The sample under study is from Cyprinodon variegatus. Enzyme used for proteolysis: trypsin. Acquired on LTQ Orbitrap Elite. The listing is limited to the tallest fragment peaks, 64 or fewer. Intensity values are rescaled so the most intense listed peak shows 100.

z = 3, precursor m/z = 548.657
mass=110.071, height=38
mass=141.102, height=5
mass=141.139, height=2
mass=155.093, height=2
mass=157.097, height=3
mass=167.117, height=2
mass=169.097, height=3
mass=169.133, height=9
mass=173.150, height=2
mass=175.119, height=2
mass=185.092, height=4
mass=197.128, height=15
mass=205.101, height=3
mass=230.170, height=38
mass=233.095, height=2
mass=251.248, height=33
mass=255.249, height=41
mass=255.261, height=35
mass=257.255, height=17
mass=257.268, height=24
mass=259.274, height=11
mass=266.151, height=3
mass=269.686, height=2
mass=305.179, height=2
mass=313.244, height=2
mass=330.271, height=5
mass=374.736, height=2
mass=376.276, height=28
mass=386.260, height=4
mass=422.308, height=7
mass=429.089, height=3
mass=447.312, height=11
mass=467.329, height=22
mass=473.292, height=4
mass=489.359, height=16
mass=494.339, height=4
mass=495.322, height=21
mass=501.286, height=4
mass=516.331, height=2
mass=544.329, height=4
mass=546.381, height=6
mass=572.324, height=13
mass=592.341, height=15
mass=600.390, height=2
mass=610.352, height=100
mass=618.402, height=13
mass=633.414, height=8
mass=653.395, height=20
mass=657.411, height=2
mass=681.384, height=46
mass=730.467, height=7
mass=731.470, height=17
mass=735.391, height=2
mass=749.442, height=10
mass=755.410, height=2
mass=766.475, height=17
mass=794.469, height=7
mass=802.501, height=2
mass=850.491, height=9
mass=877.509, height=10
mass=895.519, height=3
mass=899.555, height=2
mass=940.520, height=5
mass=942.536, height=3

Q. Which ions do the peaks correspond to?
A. 376.276 is y1, 489.359 is y2, 618.402 is y3, 749.442 is y4, 850.491 is y5, 495.322 is b2, 610.352 is b3, 681.384 is b4, 794.469 is b5, 895.519 is b6, 600.390 is y3-H2O, 592.341 is b3-H2O, 877.509 is b6-H2O, 467.329 is a2, 653.395 is a4, 766.475 is a5, 205.101 is internal TM-CO, 233.095 is internal TM, 473.292 is internal K(tmt)D, 544.329 is internal K(tmt)DA, 657.411 is internal K(tmt)DAL, 110.071 is immonium H, 230.170 is cleaved tag

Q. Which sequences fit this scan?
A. HK(tmt)DALTMELK(tmt) - 0.99

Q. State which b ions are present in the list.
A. b2, b3, b4, b5 and b6.